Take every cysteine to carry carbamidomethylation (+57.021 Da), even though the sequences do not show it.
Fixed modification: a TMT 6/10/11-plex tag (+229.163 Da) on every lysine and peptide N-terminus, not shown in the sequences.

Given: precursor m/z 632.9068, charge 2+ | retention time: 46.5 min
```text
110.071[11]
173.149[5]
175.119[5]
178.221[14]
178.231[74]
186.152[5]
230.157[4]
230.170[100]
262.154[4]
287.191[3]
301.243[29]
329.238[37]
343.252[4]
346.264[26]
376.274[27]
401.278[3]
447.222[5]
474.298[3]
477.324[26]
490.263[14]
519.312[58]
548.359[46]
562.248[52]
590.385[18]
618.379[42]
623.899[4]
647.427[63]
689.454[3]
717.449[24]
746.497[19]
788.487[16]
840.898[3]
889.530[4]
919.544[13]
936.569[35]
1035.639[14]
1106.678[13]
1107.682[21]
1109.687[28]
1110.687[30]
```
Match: VW(kyn)VVATK
Confidence in the match: fairly high
Mods: oxidation to kynurenine on W2 | Formula: C54[13C]8H103N11[15N]2O14 | Calculated monoisotopic mass: 1263.7957 Da | Mass error: +2.7 ppm | Bonds covered: 6 of 6 | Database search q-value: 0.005 | Taxon: Rattus norvegicus | Observed mass: 1263.799 Da
Fragment matches:
230.170 whole tag
647.427 y4+
519.312 b2+
548.359 y3+
618.379 b3+
329.238 b1+
936.569 y6+
301.243 a1+
376.274 y1+
477.324 y2+
717.449 b4+
746.497 y5+
590.385 a3+
788.487 b5+
919.544 y6-NH3+
889.530 b6+
623.899 precursor-H2O++
689.454 a4+

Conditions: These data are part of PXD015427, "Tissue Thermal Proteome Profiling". The sample was sourced from Rattus norvegicus. The proteins had been digested by trypsin. Precursors were fragmented using HCD; instrument: Q Exactive.